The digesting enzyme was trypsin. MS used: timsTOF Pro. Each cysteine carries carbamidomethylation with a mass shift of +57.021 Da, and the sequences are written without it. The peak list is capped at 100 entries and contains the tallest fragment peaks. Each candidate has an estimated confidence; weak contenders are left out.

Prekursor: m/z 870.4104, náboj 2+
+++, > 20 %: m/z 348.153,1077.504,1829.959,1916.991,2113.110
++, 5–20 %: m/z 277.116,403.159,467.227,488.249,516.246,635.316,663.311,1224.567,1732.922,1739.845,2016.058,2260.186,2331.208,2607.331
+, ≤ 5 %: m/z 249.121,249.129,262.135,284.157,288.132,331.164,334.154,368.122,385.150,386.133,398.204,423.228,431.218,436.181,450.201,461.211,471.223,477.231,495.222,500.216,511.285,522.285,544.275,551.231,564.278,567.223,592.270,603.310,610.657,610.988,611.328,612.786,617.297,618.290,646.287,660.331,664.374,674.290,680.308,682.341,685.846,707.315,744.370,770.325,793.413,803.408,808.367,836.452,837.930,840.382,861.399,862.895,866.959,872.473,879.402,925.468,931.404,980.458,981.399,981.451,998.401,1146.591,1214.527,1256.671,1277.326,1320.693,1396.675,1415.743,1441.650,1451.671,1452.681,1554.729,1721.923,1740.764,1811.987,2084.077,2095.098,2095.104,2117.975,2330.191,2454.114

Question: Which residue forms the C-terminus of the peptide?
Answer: It is lysine (K).

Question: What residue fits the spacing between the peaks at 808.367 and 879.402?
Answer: The separation is 71.035, consistent with alanine (A) at residue mass 71.037.

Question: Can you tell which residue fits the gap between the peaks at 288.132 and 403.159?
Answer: The gap is 115.027, which matches aspartate (D), residue mass 115.027.

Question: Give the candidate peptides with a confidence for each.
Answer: WTDIFPTAQIMCEK [near certain]

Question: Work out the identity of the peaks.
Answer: 288.132 (b2) | 385.150 (b3-H2O) | 398.204 (internal PTAQ) | 403.159 (b3) | 436.181 (y3) | 477.231 (internal TDIF) | 488.249 (a4) | 511.285 (internal PTAQI) | 516.246 (b4) | 567.223 (y4) | 612.786 (y10++) | 635.316 (a5) | 660.331 (y11-H2O++) | 663.311 (b5) | 680.308 (y5) | 808.367 (y6) | 861.399 (b7) | 879.402 (y7) | 980.458 (y8) | 1077.504 (y9) | 1224.567 (y10) | 1452.681 (y12)
Likely also present: FEAFPVSPPEHIAAAHIETFAVAR/3 at m/z 869.78, with 277.116 (b2) | 348.153 (b3) | 495.222 (b4) | 592.270 (b5) | 664.374 (y6) | 793.413 (y7) | 1256.671 (y12) | 1829.959 (y17) | 1916.991 (y18) | 2016.058 (y19) | 2113.110 (y20) | 2260.186 (y21) | 2331.208 (y22)